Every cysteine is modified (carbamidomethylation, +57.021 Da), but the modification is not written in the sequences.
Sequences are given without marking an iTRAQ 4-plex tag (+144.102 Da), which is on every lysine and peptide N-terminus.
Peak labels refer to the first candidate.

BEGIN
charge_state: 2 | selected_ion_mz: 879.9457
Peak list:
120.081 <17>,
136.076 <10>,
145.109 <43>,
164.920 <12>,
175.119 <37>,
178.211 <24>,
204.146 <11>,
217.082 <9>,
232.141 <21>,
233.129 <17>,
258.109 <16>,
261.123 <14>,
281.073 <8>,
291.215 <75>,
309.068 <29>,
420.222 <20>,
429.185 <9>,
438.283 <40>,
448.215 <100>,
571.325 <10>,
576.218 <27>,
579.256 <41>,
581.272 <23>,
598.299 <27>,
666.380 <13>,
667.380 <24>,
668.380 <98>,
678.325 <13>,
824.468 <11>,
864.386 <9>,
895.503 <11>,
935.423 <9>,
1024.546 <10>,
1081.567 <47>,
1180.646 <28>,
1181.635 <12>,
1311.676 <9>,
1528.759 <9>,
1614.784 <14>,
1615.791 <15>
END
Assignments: 175.119 y1 +R, 598.299 y4 +PYY, 824.468 y6 +LL, 895.503 y7 +A, 1024.546 y8 +E, 1081.567 y9 +G, 1180.646 y10 +V, 1311.676 y11 +M, 232.141 b1 +S, 448.215 b3 +SE, 579.256 b4 +M, 678.325 b5 +V, 864.386 b7 +GE, 935.423 b8 +A, 581.272 y4-NH3, 204.146 a1, 420.222 a3, 217.082 internal SE, 233.129 internal PY-CO, 258.109 internal GEA, 261.123 internal PY, 136.076 imm. Y, 145.109 whole tag
Best candidate: SSEMVGEALLPYYR
Estimated confidence: 0.99
Modifications: only the fixed ones
Theoretical neutral mass: 1757.8780 Da
Intensity explained: 55%
Bonds covered: 9 of 13
Source protein: Parkin coregulated gene protein homolog (Pacrg, Q9DAK2)
Location: 162-175
Taxon: Mus musculus
Termini: one end was not made by the enzyme

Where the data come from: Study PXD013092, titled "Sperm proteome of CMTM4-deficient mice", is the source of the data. The biological material was derived from Mus musculus. Recorded for this sample: material: sperm; itraq mix: Cmtm4 knockout and wild type. Proteolysis was carried out with trypsin. Acquisition was done on Q Exactive.